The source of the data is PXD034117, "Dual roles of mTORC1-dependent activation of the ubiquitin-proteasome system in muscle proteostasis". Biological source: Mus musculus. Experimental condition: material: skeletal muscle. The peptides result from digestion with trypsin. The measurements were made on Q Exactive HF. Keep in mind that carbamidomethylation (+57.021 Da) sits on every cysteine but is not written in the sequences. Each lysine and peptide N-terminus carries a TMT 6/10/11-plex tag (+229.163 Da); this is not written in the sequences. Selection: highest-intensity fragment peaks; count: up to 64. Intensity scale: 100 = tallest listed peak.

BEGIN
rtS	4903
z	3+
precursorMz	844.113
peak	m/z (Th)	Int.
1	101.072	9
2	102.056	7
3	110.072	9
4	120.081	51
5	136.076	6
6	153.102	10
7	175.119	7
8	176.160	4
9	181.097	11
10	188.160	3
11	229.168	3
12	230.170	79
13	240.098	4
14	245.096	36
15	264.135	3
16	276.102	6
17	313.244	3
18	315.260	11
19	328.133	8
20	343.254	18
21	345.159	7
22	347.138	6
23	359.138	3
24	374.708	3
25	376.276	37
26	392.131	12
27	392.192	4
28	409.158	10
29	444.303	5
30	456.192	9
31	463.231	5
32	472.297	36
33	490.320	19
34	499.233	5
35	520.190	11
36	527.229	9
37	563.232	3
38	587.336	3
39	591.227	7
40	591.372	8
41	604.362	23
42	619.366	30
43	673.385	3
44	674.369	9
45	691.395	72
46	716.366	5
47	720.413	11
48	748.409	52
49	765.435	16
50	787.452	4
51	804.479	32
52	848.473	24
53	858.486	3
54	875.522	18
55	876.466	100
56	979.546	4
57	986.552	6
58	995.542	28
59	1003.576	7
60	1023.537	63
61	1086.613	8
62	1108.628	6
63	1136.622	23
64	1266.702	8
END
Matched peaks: Q immonium = 101.072, E immonium = 102.056, F immonium = 120.081, tag ion = 230.170, internal-PM[Oxidation] = 245.096, internal-M[Oxidation]Q = 276.102, a1 = 315.260, b1 = 343.254, internal-M[Oxidation]QA = 347.138, y1 = 376.276, internal-PM[Oxidation]M[Oxidation] = 392.131, a2 = 444.303, b2 = 472.297, y2 = 490.320, internal-PM[Oxidation]M[Oxidation]Q = 520.190, y3-NH3 = 587.336, internal-PM[Oxidation]M[Oxidation]QA = 591.227, a3 = 591.372, y3 = 604.362, b3 = 619.366, y4-H2O = 673.385, y4-NH3 = 674.369, y4 = 691.395, a4 = 720.413, b4 = 748.409, y5-NH3 = 787.452, y5 = 804.479, a5 = 848.473, y6-NH3 = 858.486, y6 = 875.522, b5 = 876.466, y7-NH3 = 986.552, a6 = 995.542, y7 = 1003.576, b6 = 1023.537, y8-CH4SO = 1086.613, a7 = 1108.628, b7 = 1136.622
Match: IEFEQFLPM[Oxidation]M[Oxidation]QAISNNK
Posterior probability: 99%
Modifications: oxidation on M9 and oxidation on M10 | Chemical formula: C107[13C]8H182N24[15N]2O33S2 | Species: Mus musculus | Neutral mass: 2529.317 Da | Order taken from the database: P8-M10